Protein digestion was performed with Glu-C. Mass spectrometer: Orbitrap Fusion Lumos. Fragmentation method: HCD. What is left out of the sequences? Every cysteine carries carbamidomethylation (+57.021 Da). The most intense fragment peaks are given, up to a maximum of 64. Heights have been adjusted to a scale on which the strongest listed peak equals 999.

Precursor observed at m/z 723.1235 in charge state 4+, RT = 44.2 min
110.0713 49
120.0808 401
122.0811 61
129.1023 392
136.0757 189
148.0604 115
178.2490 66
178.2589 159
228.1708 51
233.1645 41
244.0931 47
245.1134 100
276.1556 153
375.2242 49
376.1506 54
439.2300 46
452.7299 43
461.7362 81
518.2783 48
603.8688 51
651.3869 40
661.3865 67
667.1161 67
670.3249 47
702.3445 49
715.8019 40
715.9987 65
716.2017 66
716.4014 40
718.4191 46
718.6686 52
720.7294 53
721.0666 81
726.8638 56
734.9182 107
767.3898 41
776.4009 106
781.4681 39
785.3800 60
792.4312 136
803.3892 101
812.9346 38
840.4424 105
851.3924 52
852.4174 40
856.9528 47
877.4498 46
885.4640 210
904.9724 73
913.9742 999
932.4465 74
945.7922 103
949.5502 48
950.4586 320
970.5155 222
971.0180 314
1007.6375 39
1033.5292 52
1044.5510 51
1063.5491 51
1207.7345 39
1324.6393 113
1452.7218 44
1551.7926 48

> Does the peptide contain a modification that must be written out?
No modification to report.

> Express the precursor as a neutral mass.
From (m/z − 1.00728) × 4 we get 2888.465 Da.

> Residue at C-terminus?
Residue: glutamate (E).

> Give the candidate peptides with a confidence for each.
VKSTNGDTFLGGEDFDQALLRHIVKE (98%)

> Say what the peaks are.
H immonium: 110.0713
F immonium: 120.0808
y1: 148.0604
b2: 228.1708
internal DQ: 244.0931
y2: 276.1556
y3: 375.2242
y10²⁺: 603.8688
y11²⁺: 661.3865
b7: 702.3445
y12²⁺: 734.9182
y6: 781.4681
b8-H2O: 785.3800
y13²⁺: 792.4312
b8: 803.3892
y14²⁺: 856.9528
y15²⁺: 885.4640
y16-H2O²⁺: 904.9724
y16²⁺: 913.9742
b9-H2O: 932.4465
b9: 950.4586
y17²⁺: 970.5155
y17²⁺ 13C: 971.0180
y8: 1007.6375
b10: 1063.5491

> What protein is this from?
Stress-70 protein, mitochondrial (HSPA9, P38646), residues 264 to 289.